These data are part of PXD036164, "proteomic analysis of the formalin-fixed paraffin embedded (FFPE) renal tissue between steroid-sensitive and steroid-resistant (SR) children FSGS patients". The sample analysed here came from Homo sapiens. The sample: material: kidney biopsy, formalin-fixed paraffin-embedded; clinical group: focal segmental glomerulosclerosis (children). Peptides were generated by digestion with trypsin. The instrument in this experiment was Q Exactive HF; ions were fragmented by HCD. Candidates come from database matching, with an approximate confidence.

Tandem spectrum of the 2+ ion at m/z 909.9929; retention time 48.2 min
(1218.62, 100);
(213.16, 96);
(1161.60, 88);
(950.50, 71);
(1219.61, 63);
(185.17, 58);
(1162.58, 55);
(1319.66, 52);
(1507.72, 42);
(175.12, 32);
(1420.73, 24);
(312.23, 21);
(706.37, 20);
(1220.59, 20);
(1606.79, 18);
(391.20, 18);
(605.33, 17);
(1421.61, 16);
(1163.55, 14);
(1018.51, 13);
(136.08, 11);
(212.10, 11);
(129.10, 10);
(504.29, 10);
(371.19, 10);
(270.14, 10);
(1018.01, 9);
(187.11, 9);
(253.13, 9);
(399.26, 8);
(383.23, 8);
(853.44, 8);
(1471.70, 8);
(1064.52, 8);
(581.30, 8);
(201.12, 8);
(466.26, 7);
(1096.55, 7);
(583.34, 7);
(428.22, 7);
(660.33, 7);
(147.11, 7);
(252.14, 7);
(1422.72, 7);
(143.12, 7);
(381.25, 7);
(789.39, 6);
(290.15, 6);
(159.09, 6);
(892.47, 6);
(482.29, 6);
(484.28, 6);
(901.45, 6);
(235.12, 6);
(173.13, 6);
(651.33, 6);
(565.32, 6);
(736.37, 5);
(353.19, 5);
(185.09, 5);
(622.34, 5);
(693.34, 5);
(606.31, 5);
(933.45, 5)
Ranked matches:
  VIVSTTGPNPFTTLTDR: very high, 99%
Monoisotopic mass: 1817.9523 Da; Error: +10.4 ppm; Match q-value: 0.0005; Organism: Homo sapiens; Cleavage: one end was not made by the enzyme; Stretches of unproven order: V1-I2
Labelled peaks: y1+ = 175.12, a2+ = 185.17, int(VS) = 187.11, int(PN) = 212.10, b2+ = 213.16, y2+ = 290.15, b3+ = 312.23, b4-H2O+ = 381.25, y3+ = 391.20, b4+ = 399.26, b5-H2O+ = 482.29, y4+ = 504.29, y10++ = 581.30, b6-H2O+ = 583.34, y5+ = 605.33, y12-H2O++ = 651.33, y12++ = 660.33, y6+ = 706.37, y7+ = 853.44, y8-NH3+ = 933.45, y8+ = 950.50, y9+ = 1064.52, b11-NH3+ = 1096.55, y10+ = 1161.60, y11+ = 1218.62, y12+ = 1319.66, y13+ = 1420.73, y14+ = 1507.72, y15+ = 1606.79